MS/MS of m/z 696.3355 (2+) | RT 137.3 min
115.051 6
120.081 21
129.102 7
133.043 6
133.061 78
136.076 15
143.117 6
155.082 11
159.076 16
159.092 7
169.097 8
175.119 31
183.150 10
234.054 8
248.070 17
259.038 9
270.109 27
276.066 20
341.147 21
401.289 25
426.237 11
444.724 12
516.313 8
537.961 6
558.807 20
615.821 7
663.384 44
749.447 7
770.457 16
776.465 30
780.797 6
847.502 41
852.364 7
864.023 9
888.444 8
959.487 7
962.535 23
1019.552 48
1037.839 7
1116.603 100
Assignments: y_1 +R (175.119) | y_3 +LL (401.289) | y_4 +D (516.313) | y_5 +F (663.384) | y_6 +L (776.465) | y_7 +A (847.502) | y_8 +D (962.535) | y_9 +G (1019.552) | y_10 +P (1116.603) | y_10++ (558.807) | b_2 +DC[Carbamidomethyl] (276.066) | a_2 (248.070) | internal-PG (155.082) | internal-PGD (270.109) | internal-PGDA (341.147) | Imm-F (120.081) | Imm-C(cam) (133.043)
Call: DC[Carbamidomethyl]PGDALFDLLR (99%)
Modifications: carbamidomethylation on C2
Molecular formula: C60H94N16O20S
Matched intensity: 64%
Cleavages seen: 9 of 11
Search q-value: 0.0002
Protein match: N-acetylmuramoyl-L-alanine amidase (PGLYRP2, Q96PD5)
Location: 529-540
Specificity: one end was not made by the enzyme

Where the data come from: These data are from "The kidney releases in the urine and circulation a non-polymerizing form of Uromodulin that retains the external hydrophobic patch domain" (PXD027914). The origin of the sample is Homo sapiens. Sample details: material: urine; method: Orbitrap Exploris 480, FAIMS 3 compensation voltages, 180 min gradient. Digestion was done with trypsin. Method used for fragmentation: HCD.